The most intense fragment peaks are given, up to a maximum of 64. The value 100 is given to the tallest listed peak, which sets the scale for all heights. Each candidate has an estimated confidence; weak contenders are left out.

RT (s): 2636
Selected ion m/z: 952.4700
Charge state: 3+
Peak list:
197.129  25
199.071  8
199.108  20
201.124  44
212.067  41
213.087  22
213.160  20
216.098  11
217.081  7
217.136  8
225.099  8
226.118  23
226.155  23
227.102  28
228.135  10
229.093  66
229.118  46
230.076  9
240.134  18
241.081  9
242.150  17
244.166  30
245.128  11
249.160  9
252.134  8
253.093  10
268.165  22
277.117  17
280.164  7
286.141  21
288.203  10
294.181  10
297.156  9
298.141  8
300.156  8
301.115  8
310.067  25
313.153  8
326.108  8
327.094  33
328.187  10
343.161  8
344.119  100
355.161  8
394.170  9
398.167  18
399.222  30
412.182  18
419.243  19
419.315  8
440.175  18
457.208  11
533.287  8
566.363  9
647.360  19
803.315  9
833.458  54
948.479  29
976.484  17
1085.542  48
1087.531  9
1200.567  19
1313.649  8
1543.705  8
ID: NNDLVVAVNGESVETLDHDSVVEMIR as its M+1 isotope
Confidence in the match: 85%
Lower-ranked matches: NNDLVVAVN(deam)GESVETLDHDSVVEMIR (5%)
The 1 Da shift has two readings: isotope or deamidation.
Residues the ladder does not order: V5-T15, S20-V21, V22-E23, I25-R26
Explained peaks, taking the likeliest candidate: [(288.203, "y2 +IR"), (419.243, "y3 +M"), (647.360, "y5 +VE"), (833.458, "y7 +SV"), (948.479, "y8 +D"), (1085.542, "y9 +H"), (1200.567, "y10 +D"), (1313.649, "y11 +L"), (229.093, "b2 +NN"), (344.119, "b3 +D"), (457.208, "b4 +L"), (212.067, "b2-NH3"), (326.108, "b3-H2O"), (327.094, "b3-NH3"), (440.175, "b4-NH3"), (301.115, "internal NGE"), (328.187, "internal DLV"), (343.161, "internal NDL")]

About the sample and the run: Species: Homo sapiens. The sample: material: urinary exosomes. Cleaved with trypsin. Fragmentation mode: HCD.